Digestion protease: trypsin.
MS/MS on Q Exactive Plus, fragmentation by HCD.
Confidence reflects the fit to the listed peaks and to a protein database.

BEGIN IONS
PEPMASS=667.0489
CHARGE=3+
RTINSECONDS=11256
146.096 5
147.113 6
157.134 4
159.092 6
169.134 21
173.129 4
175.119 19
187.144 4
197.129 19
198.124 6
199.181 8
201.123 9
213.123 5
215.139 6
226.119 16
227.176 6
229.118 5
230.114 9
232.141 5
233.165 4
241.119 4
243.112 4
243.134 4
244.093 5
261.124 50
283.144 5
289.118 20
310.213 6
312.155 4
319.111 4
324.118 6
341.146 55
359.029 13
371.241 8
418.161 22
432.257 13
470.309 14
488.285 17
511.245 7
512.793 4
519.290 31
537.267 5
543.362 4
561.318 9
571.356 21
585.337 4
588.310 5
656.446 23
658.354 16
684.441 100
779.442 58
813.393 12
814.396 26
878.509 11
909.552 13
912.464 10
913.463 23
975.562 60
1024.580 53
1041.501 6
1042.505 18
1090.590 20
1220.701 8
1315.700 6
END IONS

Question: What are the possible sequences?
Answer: SRLTIIPQDPVLFSGSLR
Confidence in the match: 98%

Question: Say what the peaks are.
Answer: 169.134 (internal PV-CO) | 173.129 (internal SL-CO) | 175.119 (y1) | 187.144 (internal LT-CO) | 197.129 (internal PV) | 198.124 (internal PQ-CO) | 199.181 (internal II-CO) | 201.123 (internal SL) | 215.139 (internal LT) | 226.119 (internal PQ) | 227.176 (internal II) | 244.093 (internal QD) | 310.213 (internal PVL) | 312.155 (internal DPV) | 341.146 (internal PQD) | 371.241 (internal RLT) | 432.257 (y4) | 488.285 (y9++) | 512.793 (b9++) | 519.290 (y5) | 537.267 (internal PQDPV) | 543.362 (a5) | 561.318 (b10++) | 571.356 (b5) | 656.446 (a6) | 658.354 (y12++) | 684.441 (b6) | 779.442 (y7) | 878.509 (y8) | 909.552 (b8) | 975.562 (y9) | 1024.580 (b9) | 1090.590 (y10) | 1220.701 (b11) | 1315.700 (y12)